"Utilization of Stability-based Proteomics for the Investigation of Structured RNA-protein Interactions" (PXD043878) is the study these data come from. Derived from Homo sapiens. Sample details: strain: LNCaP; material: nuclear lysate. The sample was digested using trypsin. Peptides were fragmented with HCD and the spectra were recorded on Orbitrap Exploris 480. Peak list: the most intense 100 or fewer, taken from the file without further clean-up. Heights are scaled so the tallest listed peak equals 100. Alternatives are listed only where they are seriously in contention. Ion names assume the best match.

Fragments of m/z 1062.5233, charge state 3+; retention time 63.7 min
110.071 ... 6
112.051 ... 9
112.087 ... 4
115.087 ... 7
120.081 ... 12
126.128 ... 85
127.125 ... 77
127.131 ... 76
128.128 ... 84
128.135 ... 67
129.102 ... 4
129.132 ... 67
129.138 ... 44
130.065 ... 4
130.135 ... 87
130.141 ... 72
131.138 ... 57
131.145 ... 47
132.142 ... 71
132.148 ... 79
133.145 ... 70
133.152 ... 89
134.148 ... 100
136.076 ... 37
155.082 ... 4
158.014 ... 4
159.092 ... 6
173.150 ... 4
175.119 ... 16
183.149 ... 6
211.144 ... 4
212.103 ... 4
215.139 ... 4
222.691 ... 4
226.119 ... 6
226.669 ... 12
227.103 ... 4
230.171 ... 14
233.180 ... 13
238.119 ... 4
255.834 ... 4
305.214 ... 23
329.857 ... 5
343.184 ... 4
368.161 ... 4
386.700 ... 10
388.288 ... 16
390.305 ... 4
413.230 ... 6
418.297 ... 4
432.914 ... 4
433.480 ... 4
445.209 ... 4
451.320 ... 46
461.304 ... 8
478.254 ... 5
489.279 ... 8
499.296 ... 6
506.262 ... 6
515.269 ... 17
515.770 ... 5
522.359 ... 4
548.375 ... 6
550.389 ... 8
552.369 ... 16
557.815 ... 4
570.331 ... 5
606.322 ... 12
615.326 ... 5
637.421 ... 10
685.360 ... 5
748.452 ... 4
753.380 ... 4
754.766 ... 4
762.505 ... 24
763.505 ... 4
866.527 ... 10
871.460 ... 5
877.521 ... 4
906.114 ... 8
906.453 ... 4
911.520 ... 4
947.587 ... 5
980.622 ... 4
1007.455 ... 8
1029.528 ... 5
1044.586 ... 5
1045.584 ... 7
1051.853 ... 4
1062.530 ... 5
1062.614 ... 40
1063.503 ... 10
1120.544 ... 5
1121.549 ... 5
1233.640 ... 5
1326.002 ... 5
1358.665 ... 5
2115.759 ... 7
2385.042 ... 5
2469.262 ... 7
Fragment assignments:
y1 +R 175.119
y4 +NTV 489.279
y9 1007.455
y10 +L 1120.544
b2 +[+304.2071]-GH 499.296
b3 +A 570.331
b4 +D 685.360
b4^2 343.184
b5^2 +S 386.700
b6 +V 871.460
b8 +TG 1029.528
b8^2 515.269
b10^2 +LS 615.326
b8-H2O^2 506.262
b10-H2O^2 606.322
parent^3 1062.530
immonium H 110.071
immonium R-NH3 112.087
immonium Y 136.076
intact tag 305.214
reporter 126.128
reporter 127.125
reporter 127.131
reporter 128.128
reporter 128.135
reporter 129.132
reporter 129.138
reporter 130.135
reporter 130.141
reporter 131.138
reporter 131.145
reporter 132.142
reporter 132.148
reporter 133.145
reporter 133.152
reporter 134.148
b8^2 M+1 515.770
y10 M+1 1121.549
Top candidate: [+304.2071]-GHADSVTGLSLSSEGSYLLSNAMDNTVR
Reliability: 0.90
Could also be: none in contention
Modified residues: a TMTpro tag on the N-terminus | Error: -4.7 ppm | Explained intensity: 75% | Bonds covered: 11 of 27 | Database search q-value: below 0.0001 | Source protein: U5 small nuclear ribonucleoprotein 40 kDa protein (SNRNP40, Q96DI7) | Order taken from the database: G1-H2, T7-G8, L9-S10, L11-L18, S20-D24, N25-V27